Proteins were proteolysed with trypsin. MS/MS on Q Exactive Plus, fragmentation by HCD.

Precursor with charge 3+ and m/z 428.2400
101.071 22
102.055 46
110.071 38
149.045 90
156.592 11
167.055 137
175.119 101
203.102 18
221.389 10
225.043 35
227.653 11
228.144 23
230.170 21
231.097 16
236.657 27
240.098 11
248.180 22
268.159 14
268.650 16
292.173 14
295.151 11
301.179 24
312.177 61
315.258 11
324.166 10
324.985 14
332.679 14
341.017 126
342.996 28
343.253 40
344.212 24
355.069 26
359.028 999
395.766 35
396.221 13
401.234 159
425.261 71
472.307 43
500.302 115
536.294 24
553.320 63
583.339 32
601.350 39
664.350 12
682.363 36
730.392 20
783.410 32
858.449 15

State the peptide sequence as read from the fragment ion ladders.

The precursor ion at m/z 428.2400 carries charge 3+, so its neutral mass is 1281.698 Da.

y ladder as read from the C-terminus, with water plus a proton (19.018) as the base:
y1 175.119: +156.101 = R
y2 312.177: +137.058 = H
y3 425.261: +113.084 = L/I
y4 553.320: +128.059 = Q
y5 682.363: +129.043 = E
y6 783.410: +101.047 = T
Mass difference, last y ion to MH+: 499.30 = perhaps N + R, after taking off the terminal +229.16 (order unknown)

b-ion ladder, read starting at the N-terminus, from a single proton (1.007):
b1 344.212: +343.205 = N with the terminal +229.16
b2 401.234: +57.022 = G
b3 500.302: +99.068 = V
b4 601.350: +101.048 = T
b5 730.392: +129.042 = E
b6 858.449: +128.057 = Q
Gap between the last b ion and the whole peptide (MH+, less water): 406.25 = a stretch that the mass alone does not identify

The peptide matched here is (tmt)-NGVTEQLHR; its mass is calculated as 1281.699 Da. These steps cannot tell L from I.

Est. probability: 0.99
Ions assigned:
b2	401.234
b3	500.302
y1	175.119
y3	425.261
y4	553.320
y2	312.177
immonium E	102.055
a3	472.307
b4	601.350
immonium H	110.071
y5	682.363
b4-H2O	583.339
y6	783.410
b1	344.212
y4-NH3	536.294
immonium Q	101.071
whole tag	230.170
b5	730.392
y4-NH3 2+	268.650
b6	858.449
y5-H2O 2+	332.679
y5-H2O	664.350
y2-NH3	295.151
y2 2+	156.592